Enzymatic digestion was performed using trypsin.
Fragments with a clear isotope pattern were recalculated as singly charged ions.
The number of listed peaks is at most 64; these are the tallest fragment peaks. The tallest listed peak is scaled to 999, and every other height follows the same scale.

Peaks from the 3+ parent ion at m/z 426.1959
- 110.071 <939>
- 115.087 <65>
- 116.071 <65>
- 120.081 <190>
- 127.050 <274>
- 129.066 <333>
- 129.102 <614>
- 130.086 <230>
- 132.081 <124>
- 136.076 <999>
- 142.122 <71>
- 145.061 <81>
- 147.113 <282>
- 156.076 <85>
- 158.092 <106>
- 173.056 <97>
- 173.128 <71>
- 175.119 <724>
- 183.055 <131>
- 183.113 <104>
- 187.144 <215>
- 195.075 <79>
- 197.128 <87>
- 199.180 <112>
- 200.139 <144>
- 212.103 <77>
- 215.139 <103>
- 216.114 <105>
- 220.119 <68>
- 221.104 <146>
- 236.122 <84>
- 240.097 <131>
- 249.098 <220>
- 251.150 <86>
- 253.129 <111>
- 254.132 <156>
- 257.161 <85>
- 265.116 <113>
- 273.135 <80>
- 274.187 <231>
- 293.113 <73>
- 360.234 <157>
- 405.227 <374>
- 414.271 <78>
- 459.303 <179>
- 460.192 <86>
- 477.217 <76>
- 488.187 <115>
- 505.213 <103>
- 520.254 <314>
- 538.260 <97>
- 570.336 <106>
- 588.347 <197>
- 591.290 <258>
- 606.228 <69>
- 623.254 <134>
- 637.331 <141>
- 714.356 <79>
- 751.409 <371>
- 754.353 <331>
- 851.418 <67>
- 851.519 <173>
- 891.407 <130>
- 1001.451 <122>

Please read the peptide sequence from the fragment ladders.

A neutral mass of 1275.566 Da follows from the precursor at m/z 426.1959 with charge 3+.

Series: y; read from: C-terminus; start: water plus a proton (19.018):
y1 175.119: +156.101 = R
y2 274.187: +99.068 = V
y3 405.227: +131.040 = M
y4 520.254: +115.027 = D
y5 591.290: +71.036 = A
y6 754.353: +163.063 = Y
y7 891.407: +137.054 = H
The last y ion falls 385.17 short of MH+, which corresponds to a gap of unknown composition

Result: [385.17]HYADMVR, incomplete where a mass is shown.

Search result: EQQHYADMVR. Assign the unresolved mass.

- EQQ: calculated 385.160, observed 385.17
Peptide mass: 1275.567 Da (calculated).

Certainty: 99%
Peak assignments: immonium Y 136.076, immonium H 110.071, y1 175.119, y3 405.227, y6 754.353, y4 520.254, y5 591.290, y2 274.187, b2-H2O 240.097, y7 891.407, y8-H2O 1001.451, y1-NH3 158.092, b4-H2O 505.213, y2-NH3 257.161